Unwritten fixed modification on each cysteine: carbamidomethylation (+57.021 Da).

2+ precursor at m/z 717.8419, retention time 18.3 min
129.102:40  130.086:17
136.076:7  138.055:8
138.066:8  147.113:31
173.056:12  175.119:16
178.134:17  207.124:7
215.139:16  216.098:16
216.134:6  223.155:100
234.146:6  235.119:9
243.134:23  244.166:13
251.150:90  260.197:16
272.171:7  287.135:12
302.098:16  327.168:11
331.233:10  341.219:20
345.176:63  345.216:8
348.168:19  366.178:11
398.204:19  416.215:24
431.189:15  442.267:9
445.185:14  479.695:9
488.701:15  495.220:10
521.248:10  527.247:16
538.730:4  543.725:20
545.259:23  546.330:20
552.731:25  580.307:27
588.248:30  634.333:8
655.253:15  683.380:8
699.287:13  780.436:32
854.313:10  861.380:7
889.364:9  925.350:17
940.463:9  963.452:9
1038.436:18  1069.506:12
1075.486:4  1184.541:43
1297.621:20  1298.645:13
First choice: HLDECPHSQALK - 99%
Modifications: only the fixed ones
Calculated mass: 1433.6721 Da
Bond coverage: 11 of 11
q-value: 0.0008
From protein: Anterior gradient protein 2 homolog (Agr2, O88312)
Residues: 77-88
Organism: Mus musculus
Observed mass: 1433.669 Da
Fragment ions: 129.10 [y1-H2O]; 130.09 [y1-NH3]; 147.11 [y1]; 207.12 [internal PH-CO]; 216.10 [internal SQ]; 223.16 [a2]; 235.12 [internal PH]; 251.15 [b2]; 260.20 [y2]; 287.14 [internal SQA]; 331.23 [y3]; 348.17 [b3-H2O]; 366.18 [b3]; 442.27 [y4-NH3]; 445.19 [b7++]; 479.70 [b8-H2O++]; 488.70 [b8++]; 495.22 [b4]; 521.25 [internal PHSQA]; 543.73 [b9-H2O++]; 546.33 [y5]; 552.73 [b9++]; 588.25 [b10++]; 634.33 [internal PHSQAL]; 655.25 [b5]; 683.38 [y6]; 780.44 [y7]; 889.36 [b7]; 940.46 [y8]; 1069.51 [y9]; 1184.54 [y10]; 1297.62 [y11]

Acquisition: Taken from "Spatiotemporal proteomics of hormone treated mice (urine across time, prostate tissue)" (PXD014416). In terms of species, the sample is from Mus musculus. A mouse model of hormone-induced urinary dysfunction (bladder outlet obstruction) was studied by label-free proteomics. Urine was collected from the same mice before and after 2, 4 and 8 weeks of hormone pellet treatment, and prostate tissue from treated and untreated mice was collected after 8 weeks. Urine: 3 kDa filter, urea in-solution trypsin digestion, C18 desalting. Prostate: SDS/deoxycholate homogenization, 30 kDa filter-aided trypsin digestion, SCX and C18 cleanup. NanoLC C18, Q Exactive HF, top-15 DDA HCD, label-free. Conditions of this sample: material: prostate; treatment: untreated; time: 8 weeks. The proteins had been digested by trypsin. Note that fragmentation was by HCD.